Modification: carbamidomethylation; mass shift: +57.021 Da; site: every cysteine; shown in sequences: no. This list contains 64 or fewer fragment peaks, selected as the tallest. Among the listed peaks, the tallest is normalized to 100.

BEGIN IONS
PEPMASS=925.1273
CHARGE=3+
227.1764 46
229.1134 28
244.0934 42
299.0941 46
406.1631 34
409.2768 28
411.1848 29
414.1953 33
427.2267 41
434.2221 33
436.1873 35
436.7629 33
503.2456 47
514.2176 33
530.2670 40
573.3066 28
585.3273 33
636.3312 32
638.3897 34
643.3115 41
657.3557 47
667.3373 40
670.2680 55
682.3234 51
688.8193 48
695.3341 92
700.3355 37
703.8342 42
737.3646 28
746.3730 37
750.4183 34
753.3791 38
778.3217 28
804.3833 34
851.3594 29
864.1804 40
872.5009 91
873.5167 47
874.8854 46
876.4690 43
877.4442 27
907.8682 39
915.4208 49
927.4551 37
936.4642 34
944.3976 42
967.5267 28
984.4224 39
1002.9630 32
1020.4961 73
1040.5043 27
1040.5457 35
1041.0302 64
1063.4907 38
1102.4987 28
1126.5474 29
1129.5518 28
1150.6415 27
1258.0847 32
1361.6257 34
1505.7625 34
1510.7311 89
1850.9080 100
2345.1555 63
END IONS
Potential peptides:
1. TEVVEHPEVFTIEEMMPHIQHLK (confidence 90%)
Chemical formula: C124H193N31O37S2; Monoisotopic mass: 2772.3615 Da; Bonds covered: 7 of 22; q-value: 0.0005; Source protein: Prolyl-tRNA synthetase associated domain-containing protein 1 (Prorsd1, Q9D820); Residues: 21-43; Order taken from the database: T1-V4, E5-H6, P7-V9, F10-T11, I12-E13, E14-M16, P17-H18, I19-K23
Peak identities:
ion	m/z
y7 2+	436.7629
y5	638.3897
a6	667.3373
b6	695.3341
y12 2+	753.3791
y7	872.5009
y14 2+	877.4442
b9	1020.4961
y12	1505.7625
b13	1510.7311
y19	2345.1555

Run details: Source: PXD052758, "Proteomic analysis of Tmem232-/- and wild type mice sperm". Sample organism: Mus musculus. Conditions of this sample: material: sperm from caudal epididymis; time: 8 weeks old; multiplexed genotypes: Tmem232 knockout and wild type. Digestion protease: trypsin. Spectra from timsTOF Pro. Multiply charged fragments may be listed at their singly charged m/z, since the data were charge-deconvoluted.